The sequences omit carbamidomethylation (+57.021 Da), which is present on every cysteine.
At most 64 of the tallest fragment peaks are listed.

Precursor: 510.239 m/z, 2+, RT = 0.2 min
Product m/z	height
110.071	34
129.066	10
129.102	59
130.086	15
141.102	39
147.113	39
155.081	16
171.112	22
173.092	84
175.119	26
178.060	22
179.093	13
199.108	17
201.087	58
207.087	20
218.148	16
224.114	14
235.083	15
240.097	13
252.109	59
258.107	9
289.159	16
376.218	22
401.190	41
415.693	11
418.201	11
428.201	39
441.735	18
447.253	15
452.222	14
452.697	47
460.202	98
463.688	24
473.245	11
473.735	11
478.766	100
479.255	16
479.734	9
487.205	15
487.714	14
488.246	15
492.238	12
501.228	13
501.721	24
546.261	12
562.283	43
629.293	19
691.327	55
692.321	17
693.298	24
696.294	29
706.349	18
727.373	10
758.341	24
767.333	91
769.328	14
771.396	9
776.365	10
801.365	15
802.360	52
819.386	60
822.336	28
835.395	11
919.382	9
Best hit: AEQEDASAAK
Assignment confidence: very strong
Mods: none
Chemical formula: C40H66N12O19
Matched intensity: 34%
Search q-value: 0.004
Ions assigned: 129.10 is y1-H2O | 130.09 is y1-NH3 | 147.11 is y1 | 173.09 is a2 | 201.09 is b2 | 218.15 is y2 | 376.22 is y4 | 401.19 is y8-H2O++ | 447.25 is y5 | 501.23 is p-H2O++ | 501.72 is p-NH3++ | 562.28 is y6 | 691.33 is y7 | 802.36 is y8-NH3 | 819.39 is y8

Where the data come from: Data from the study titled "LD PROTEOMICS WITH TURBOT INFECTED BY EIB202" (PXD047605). Species sampled: Scophthalmus maximus. Sample conditions: material: liver lipid droplets; time: 48 hours post-injection; treatment: PBS injection (control). The enzyme used for digestion was trypsin. Instrument = Q Exactive HF; fragmentation = HCD.